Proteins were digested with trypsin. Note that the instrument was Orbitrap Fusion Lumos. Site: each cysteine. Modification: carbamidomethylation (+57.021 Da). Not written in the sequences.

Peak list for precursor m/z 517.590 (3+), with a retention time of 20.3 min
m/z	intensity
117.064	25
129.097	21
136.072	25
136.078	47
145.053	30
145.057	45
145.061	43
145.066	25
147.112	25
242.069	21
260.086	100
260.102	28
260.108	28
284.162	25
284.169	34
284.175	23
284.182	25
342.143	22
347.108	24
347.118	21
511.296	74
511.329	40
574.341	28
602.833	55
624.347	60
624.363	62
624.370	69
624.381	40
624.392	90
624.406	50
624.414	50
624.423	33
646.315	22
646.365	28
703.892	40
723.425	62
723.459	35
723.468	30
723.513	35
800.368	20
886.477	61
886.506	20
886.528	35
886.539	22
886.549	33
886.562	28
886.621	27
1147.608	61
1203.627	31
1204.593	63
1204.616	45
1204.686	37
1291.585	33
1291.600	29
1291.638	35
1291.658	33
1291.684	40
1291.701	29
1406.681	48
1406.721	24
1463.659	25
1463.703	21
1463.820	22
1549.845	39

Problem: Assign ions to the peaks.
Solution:
ion	m/z
a2	117.064
imm. Y	136.078
b2	145.061
y1	147.112
b3-H2O	242.069
b3	260.086
y2	284.169
b4	347.118
y4	511.296
y5	624.381
y12 2+	646.315
y6	723.459
y7	886.506
y10	1147.608
y11	1204.616
y12	1291.638
y13	1406.681
y14	1463.703

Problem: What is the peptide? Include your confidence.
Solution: SGDSGGGM(+15.99)YVINLHK (confident)

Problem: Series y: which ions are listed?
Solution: y1, y2, y4, y5, y6, y7, y10, y11, y12, y13 and y14.

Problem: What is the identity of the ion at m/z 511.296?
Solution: The signal at m/z 511.296 corresponds to y4, namely the last 4 residues (NLHK), charge 1+.

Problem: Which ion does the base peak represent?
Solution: The signal at m/z 260.086 is annotated b3: the first 3 residues (SGD), charge 1+.

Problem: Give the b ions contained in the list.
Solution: b2, b3 and b4.